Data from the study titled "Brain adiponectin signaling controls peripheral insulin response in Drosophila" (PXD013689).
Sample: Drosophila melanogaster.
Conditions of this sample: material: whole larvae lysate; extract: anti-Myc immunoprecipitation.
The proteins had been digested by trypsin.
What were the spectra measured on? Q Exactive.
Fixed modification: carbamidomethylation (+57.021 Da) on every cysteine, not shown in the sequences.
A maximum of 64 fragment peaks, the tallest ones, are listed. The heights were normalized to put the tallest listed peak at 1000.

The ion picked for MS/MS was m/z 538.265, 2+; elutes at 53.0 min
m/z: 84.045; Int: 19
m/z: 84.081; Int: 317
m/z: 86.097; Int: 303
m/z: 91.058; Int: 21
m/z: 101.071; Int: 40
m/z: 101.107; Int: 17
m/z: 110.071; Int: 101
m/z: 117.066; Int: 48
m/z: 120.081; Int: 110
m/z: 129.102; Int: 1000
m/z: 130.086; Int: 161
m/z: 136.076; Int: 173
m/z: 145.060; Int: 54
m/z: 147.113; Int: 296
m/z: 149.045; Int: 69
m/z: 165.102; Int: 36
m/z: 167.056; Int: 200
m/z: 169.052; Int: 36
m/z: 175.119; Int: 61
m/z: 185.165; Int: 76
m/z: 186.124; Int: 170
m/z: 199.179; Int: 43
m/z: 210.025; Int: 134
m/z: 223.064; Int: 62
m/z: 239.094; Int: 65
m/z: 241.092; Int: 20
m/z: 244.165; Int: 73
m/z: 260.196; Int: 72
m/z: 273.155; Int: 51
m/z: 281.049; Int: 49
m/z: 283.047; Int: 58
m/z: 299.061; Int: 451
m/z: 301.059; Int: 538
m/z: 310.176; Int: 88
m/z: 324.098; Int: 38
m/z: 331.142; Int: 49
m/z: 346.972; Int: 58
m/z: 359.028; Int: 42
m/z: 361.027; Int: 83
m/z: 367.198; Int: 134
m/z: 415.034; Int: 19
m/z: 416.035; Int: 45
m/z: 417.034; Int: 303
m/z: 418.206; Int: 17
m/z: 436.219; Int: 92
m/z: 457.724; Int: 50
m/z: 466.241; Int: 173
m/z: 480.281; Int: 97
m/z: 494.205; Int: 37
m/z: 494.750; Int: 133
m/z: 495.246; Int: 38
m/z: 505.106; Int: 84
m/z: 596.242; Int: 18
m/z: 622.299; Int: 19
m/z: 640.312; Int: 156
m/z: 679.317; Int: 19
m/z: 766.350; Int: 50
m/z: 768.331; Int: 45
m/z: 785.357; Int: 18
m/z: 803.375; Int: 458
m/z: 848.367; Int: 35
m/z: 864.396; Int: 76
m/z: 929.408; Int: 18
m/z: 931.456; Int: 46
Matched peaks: y(1) (147.113), y(2) (310.176), y(3) (367.198), y(4) (480.281), y(5) (640.312), y(6) (803.375), y(7)²⁺ (466.241), y(8)²⁺ (494.750), b(2) (145.060), b(3) (273.155), b(4) (436.219), b(7) (766.350), y(1)-H2O (129.102), y(1)-NH3 (130.086), y(7)-NH3²⁺ (457.724), b(4)-H2O (418.206), a(2) (117.066), internal CLG (331.142), internal YCLG (494.205), Imm-K-NH3 (84.081), Imm-L/I (86.097), Imm-K (101.107), Imm-Y (136.076)
Top hit: SGKYCLGYK
Conf.: 99%
Monoisotopic mass: 1074.5168 Da
Intensity explained: 53%
Bond coverage: 8 of 8
Observed mass: 1074.515 Da
Order not shown by the fragments: none